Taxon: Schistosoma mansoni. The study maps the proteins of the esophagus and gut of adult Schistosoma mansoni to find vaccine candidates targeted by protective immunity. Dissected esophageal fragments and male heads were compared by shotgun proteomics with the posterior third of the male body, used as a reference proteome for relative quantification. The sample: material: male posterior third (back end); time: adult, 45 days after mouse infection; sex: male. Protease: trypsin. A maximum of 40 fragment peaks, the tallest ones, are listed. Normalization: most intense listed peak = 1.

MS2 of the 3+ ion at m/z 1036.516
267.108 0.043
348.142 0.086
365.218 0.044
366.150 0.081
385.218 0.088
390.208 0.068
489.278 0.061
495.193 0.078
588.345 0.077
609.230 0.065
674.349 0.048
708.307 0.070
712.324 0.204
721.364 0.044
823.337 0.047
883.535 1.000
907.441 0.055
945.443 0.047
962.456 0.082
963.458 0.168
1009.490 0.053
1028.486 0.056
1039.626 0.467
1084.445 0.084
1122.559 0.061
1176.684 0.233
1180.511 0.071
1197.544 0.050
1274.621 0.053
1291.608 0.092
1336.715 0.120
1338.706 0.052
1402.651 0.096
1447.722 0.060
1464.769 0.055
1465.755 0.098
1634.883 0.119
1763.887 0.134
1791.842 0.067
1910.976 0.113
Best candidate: NNHENVDFNIFEGLQC(cam)HGVPVVVVSAGR (0.90)
Formula: C135H207N41O42S
Calculated monoisotopic mass: 3106.5043 Da
From protein: dihydropyrimidinase (G4VES1)
Protein positions: 430-457
Species: Schistosoma mansoni
Observed mass: 3106.526 Da
Annotation:
267.108 0.043 [int HE]
348.142 0.086 [b3-18]
365.218 0.044 [unassigned]
366.150 0.081 [b3]
385.218 0.088 [unassigned]
390.208 0.068 [y4]
489.278 0.061 [y5]
495.193 0.078 [b4]
588.345 0.077 [y6]
609.230 0.065 [b5]
674.349 0.048 [unassigned]
708.307 0.070 [b6]
712.324 0.204 [unassigned]
721.364 0.044 [unassigned]
823.337 0.047 [b7]
883.535 1.000 [y9]
907.441 0.055 [unassigned]
945.443 0.047 [unassigned]
962.456 0.082 [unassigned]
963.458 0.168 [unassigned]
1009.490 0.053 [unassigned]
1028.486 0.056 [unassigned]
1039.626 0.467 [y11]
1084.445 0.084 [b9]
1122.559 0.061 [unassigned]
1176.684 0.233 [y12]
1180.511 0.071 [b10-17]
1197.544 0.050 [b10]
1274.621 0.053 [unassigned]
1291.608 0.092 [unassigned]
1336.715 0.120 [y13]
1338.706 0.052 [unassigned]
1402.651 0.096 [unassigned]
1447.722 0.060 [unassigned]
1464.769 0.055 [y14]
1465.755 0.098 [unassigned]
1634.883 0.119 [y16]
1763.887 0.134 [unassigned]
1791.842 0.067 [unassigned]
1910.976 0.113 [y18]